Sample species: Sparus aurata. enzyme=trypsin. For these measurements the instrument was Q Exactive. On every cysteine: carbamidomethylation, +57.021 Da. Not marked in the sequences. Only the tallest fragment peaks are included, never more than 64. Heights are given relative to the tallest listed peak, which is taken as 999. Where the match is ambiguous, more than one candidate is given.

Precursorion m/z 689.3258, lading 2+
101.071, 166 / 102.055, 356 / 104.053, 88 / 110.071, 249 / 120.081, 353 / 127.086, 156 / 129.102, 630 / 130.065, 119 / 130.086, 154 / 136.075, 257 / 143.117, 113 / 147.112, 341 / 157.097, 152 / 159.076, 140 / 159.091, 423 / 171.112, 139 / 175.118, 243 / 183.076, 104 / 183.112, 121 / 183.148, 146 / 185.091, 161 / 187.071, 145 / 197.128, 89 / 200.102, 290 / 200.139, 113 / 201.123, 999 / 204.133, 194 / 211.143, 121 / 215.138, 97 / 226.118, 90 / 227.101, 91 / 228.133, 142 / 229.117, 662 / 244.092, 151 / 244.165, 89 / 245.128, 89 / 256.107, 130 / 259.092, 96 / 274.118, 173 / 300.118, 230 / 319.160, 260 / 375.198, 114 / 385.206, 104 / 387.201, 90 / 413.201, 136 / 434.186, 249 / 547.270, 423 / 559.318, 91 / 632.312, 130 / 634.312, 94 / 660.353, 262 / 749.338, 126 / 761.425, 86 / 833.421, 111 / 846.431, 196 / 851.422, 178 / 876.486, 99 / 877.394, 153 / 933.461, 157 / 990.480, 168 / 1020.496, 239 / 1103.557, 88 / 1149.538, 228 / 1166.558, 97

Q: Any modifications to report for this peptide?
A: None.

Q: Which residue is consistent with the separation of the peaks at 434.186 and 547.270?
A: Gap of 113.084 observed, consistent with residue mass 113.084 for leucine or isoleucine (L/I).

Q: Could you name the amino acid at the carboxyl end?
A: K, lysine.

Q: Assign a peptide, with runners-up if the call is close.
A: {"VEESSWLLDDGK": "90%"}

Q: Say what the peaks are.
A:
| m/z | ion |
|---|---|
| 102.055 | imm E |
| 129.102 | y1-H2O |
| 130.086 | y1-NH3 |
| 147.112 | y1 |
| 159.091 | imm W |
| 201.123 | a2 |
| 204.133 | y2 |
| 229.117 | b2 |
| 319.160 | y3 |
| 387.201 | int SWL |
| 434.186 | y4 |
| 547.270 | y5 |
| 660.353 | y6 |
| 846.431 | y7 |
| 933.461 | y8 |
| 1020.496 | y9 |
| 1149.538 | y10 |

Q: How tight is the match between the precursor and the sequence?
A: The calculated m/z is 689.3303, so the error is -6.5 ppm.

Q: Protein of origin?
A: Nuclear migration protein nudC (NUDC, A0A671UTP3), residues 231 to 242.

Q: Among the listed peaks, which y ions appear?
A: y1, y2, y3, y4, y5, y6, y7, y8, y9 and y10.

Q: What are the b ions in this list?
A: b2.